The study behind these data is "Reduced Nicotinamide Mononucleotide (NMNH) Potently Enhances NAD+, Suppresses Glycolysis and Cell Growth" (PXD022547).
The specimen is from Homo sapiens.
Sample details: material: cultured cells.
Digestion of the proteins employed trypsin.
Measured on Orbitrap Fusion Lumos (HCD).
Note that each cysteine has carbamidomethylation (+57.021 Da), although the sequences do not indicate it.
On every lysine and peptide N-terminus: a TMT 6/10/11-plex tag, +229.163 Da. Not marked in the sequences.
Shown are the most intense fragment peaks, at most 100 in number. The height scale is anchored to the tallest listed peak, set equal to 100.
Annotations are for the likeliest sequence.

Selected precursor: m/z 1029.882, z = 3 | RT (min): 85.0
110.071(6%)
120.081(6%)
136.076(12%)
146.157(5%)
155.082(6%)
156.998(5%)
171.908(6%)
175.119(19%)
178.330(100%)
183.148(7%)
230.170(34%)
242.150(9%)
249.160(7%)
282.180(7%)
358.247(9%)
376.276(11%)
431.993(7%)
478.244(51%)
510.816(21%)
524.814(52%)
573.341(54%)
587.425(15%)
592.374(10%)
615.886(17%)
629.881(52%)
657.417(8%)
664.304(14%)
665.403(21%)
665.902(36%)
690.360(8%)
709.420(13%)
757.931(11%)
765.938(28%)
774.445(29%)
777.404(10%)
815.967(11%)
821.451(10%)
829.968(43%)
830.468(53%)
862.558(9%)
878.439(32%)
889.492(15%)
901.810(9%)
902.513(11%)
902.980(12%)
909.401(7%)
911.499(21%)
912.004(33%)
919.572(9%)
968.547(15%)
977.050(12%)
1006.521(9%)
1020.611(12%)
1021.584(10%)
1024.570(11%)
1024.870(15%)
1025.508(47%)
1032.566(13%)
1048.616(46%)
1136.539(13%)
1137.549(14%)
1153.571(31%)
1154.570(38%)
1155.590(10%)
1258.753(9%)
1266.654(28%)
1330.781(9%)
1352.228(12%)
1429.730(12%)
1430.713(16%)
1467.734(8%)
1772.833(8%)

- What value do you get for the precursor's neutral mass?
  Taking the proton mass 1.00728 off the m/z and then multiplying by 3 gives 3086.624 Da.

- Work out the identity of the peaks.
  Imm-F 120.08
Imm-Y 136.08
y1 175.12
whole tag 230.17
int. LQ 242.15
int. PLA 282.18
b2++ 358.25
y4 478.24
b5++ 524.81
b6++ 573.34
b1 587.43
b7++ 629.88
y6 664.30
b8++ 665.40
b10++ 765.94
y7 777.40
b11-NH3++ 821.45
b11++ 829.97
b11++ M+1 830.47
b3 862.56
y8 878.44
b12-NH3++ 902.98
b12++ 911.50
b12++ M+1 912.00
b4 919.57
y9 1025.51
b5 1048.62
y10-NH3 1136.54
y10-NH3 M+1 1137.55
y10 1153.57
y10 M+1 1154.57
b7 1258.75
y11 1266.65
y12 1429.73

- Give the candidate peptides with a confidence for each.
  KQFGEPLASNQYLQFTLADMATR, probability 99%

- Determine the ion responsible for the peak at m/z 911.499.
  The signal at m/z 911.499 is annotated b12++: the first 12 residues (KQFGEPLASNQY), charge 2+.